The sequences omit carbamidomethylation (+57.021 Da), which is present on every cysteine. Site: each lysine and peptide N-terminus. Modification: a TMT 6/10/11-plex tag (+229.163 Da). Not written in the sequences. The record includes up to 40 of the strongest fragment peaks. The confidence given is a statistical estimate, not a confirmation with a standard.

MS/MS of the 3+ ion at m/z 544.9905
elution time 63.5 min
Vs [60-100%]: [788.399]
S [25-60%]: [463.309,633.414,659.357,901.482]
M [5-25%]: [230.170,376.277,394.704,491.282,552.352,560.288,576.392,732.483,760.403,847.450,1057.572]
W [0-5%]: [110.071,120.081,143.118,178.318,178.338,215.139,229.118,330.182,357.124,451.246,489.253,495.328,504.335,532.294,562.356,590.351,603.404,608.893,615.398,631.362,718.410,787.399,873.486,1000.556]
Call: DGSAVEIVGLSK, probability 99%
PTMs: only the fixed ones
Monoisotopic mass: 1631.9500 Da
Mass error: -0.2 ppm
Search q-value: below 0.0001
Taxon: Homo sapiens
Assignments: 229.118 is VE internal, 230.170 is intact tag, 376.277 is y1, 463.309 is y2, 489.253 is b3, 532.294 is a4, 560.288 is b4, 576.392 is y3, 615.398 is y4-H2O, 631.362 is a5, 633.414 is y4, 659.357 is b5, 732.483 is y5, 760.403 is a6, 788.399 is b6, 873.486 is a7, 901.482 is b7, 1000.556 is b8, 1057.572 is b9

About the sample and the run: Taxonomy: Homo sapiens. Sample conditions: material: cultured cells. Proteins were digested with trypsin. Fragmentation: HCD; instrument: Orbitrap Fusion Lumos.